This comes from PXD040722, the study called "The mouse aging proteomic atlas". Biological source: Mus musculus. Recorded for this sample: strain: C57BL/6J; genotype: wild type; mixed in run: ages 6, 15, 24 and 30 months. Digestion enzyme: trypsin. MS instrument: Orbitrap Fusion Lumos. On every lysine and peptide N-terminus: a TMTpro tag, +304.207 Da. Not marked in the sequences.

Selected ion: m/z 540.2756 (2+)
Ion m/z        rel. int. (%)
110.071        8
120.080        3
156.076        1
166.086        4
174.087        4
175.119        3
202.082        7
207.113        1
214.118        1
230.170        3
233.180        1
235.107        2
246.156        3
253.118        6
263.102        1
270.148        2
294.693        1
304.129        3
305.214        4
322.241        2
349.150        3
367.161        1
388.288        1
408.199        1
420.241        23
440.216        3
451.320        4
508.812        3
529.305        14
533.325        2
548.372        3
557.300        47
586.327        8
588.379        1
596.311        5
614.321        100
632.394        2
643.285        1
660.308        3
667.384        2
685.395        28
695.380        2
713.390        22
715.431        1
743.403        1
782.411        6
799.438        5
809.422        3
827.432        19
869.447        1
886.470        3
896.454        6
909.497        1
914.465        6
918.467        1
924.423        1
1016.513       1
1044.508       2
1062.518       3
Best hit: DHGVNSF (prob. 99%)
Mods: only the fixed ones
Chemical formula: C41[13C]7H71N11[15N]2O15
Precursor mass error: -0.2 ppm
Share of listed intensity explained: 84%
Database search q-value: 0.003
Order taken from the database: none
Peak annotations:
* 110.071 = imm H
* 120.080 = imm F
* 166.086 = y1
* 174.087 = internal NS-CO
* 202.082 = internal NS
* 214.118 = internal VN
* 235.107 = y2-H2O
* 253.118 = y2
* 305.214 = whole tag
* 349.150 = y3-H2O
* 367.161 = y3
* 408.199 = internal HGVN
* 420.241 = b1
* 529.305 = a2
* 557.300 = b2
* 586.327 = a3
* 596.311 = b3-H2O
* 614.321 = b3
* 643.285 = y6-NH3
* 660.308 = y6
* 685.395 = a4
* 695.380 = b4-H2O
* 713.390 = b4
* 799.438 = a5
* 809.422 = b5-H2O
* 827.432 = b5
* 886.470 = a6
* 896.454 = b6-H2O
* 914.465 = b6